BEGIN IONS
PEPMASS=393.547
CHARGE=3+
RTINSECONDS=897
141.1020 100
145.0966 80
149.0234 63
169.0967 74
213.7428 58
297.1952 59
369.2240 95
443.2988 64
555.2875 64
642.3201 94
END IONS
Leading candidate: ARTPESPAPPR - 90%
Chemical formula: C50H83N17O16
Monoisotopic mass: 1177.6204 Da
Stretches of unproven order: A1-E5, P7-A8, P9-R11
Ion assignments:
369.2240: y3+
555.2875: b5+
642.3201: b6+

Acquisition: Source species: Microbacterium sp. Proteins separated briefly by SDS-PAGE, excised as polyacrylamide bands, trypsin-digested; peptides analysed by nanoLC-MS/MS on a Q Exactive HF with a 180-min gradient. Conditions of this sample: strain: Viu2A. Enzymatic digestion was performed using trypsin. Instrument = Q Exactive HF.